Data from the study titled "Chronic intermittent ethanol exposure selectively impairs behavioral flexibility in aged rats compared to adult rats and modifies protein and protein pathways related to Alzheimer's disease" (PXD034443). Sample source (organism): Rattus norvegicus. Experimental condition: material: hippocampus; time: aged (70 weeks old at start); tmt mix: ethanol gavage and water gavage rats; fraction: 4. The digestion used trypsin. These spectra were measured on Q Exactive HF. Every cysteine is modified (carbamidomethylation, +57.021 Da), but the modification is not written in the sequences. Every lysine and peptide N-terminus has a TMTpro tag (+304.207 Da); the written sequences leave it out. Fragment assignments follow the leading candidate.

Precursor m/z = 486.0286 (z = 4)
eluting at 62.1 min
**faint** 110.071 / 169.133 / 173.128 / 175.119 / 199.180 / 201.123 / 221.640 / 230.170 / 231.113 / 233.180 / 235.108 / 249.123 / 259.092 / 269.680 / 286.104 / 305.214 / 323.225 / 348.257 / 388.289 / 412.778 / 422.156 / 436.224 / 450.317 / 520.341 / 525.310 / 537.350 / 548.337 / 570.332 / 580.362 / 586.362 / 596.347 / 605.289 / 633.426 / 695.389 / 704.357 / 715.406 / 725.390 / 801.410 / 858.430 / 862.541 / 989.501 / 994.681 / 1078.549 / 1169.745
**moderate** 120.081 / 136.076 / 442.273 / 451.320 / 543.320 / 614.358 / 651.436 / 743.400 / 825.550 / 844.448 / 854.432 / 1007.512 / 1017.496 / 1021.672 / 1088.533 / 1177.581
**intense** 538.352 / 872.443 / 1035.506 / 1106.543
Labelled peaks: 451.320 is y1 +K, 538.352 is y2 +S, 269.680 is y2^2+, 651.436 is y3 +L, 442.273 is b1 +H, 221.640 is b1^2+, 543.320 is b2 +T, 614.358 is b3 +A, 743.400 is b4 +E, 872.443 is b5 +E, 1035.506 is b6 +Y, 1106.543 is b7 +A, 1177.581 is b8 +A, 520.341 is y2-H2O, 633.426 is y3-H2O, 525.310 is b2-H2O, 596.347 is b3-H2O, 725.390 is b4-H2O, 854.432 is b5-H2O, 1017.496 is b6-H2O, 1088.533 is b7-H2O, 586.362 is a3, 715.406 is a4, 844.448 is a5, 1007.512 is a6, 1078.549 is a7, 173.128 is internal LS-CO, 201.123 is internal LS, 235.108 is internal YA, 259.092 is internal EE, 422.156 is internal EEY, 110.071 is imm H, 136.076 is imm Y, 305.214 is intact tag
Ranked matches:
1) HTAEEYAALLSK (99%)
PTMs: only the fixed ones
Theoretical neutral mass: 1940.0864 Da
Mass error: -0.6 ppm
Intensity explained: 85%
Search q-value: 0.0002
Measured neutral mass: 1940.085 Da
Residues whose order the peaks leave open: none